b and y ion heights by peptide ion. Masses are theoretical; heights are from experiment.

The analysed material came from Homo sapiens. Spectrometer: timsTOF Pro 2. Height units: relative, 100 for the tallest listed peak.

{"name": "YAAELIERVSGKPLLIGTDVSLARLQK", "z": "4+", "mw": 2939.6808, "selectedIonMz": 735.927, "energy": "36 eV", "mz": [594.341,650.883,457.793,548.271,812.493,998.102,473.753,1029.605,1300.758,728.478,1014.062,435.187,1187.674,306.145,820.972,615.394,815.510,1130.653,235.108,1189.621,914.578,1317.716], "int": [100,91,73,68,68,68,67,63,57,57,53,52,51,45,45,40,31,27,24,22,6,6], "assignment": ["y11^2","y12^2","y8^2","b5","y15^2","y19^2","b8^2","y9","y12","y6","b19^2","b4","y11","b3","b15^2","y5","y7","y10","b2","b11","y8","b12"]}

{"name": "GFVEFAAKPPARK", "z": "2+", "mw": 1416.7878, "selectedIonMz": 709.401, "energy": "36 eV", "mz": [568.357,696.452,1114.637,304.166,985.594,767.489,838.526,850.446,471.304,580.277,722.351,651.314,947.499,433.208], "int": [100,59,58,55,50,46,45,38,33,33,29,26,26,5], "assignment": ["y5","y6","y10","b3","y9","y7","y8","b8","y4","b5","b7","b6","b9","b4"]}

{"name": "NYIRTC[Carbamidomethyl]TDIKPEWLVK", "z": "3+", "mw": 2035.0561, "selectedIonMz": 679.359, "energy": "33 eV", "mz": [771.440,386.224,450.271,246.181,1024.452,839.406,945.483,614.850,569.271,564.327,506.813,545.345,547.299,961.514,1137.536,1012.619,391.198,648.346,899.535,909.425,879.982,746.367,895.948,808.377,1265.631,681.845], "int": [100,39,37,36,36,36,36,34,33,33,30,30,24,23,23,22,20,19,19,18,18,17,15,13,11,5], "assignment": ["y6","y6^2","y7^2","y2","b8","b13^2","b15^2","y10^2","b9^2","y9^2","y8^2","y4","b4","y15^2","b9","y8","b3","b5","y7","b7","y14^2","b12^2","b14^2","b6","b10","b11^2"]}

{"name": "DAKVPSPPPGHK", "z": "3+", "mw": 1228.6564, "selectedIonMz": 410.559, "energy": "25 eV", "mz": [535.299,438.246,414.235,598.320,284.172,315.166,511.287,816.436,889.478,719.383,341.193,632.352,316.679], "int": [100,90,74,73,55,54,41,40,37,32,31,27,25], "assignment": ["y5","y4","b4","b6","y2","b3","b5","y8","b9","y7","y3","y6","y6^2"]}

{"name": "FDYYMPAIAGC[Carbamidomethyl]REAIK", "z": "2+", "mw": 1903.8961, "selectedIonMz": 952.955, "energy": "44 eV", "mz": [589.229,1185.641,426.166,904.467,720.270,460.277,1017.551,260.197,1088.588,833.430,888.360,1316.681,1645.714,1001.444,263.103,1072.481,331.234,616.378,1445.634,776.408,1479.745,1574.677,817.323], "int": [100,99,85,71,54,50,29,24,22,21,20,16,16,16,15,13,13,12,12,11,8,8,6], "assignment": ["b4","y11","b3","y8","b5","y4","y9","y2","y10","y7","b7","y12","b14","b8","b2","b9","y3","y5","b12","y6","y13","b13","b6"]}

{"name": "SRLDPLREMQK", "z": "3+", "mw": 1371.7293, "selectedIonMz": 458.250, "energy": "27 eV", "mz": [472.251,451.250,244.140,484.270,341.698,419.748,508.763,285.156,402.723,682.388,357.224,613.819,804.440,549.790,535.254,691.356,569.304], "int": [100,53,49,40,36,34,32,31,29,28,26,26,26,23,22,16,7], "assignment": ["b4","y7^2","b2","b8^2","b6^2","b7^2","y8^2","b5^2","y6^2","b6","b3","b10^2","y6","b9^2","y4","y5","b5"]}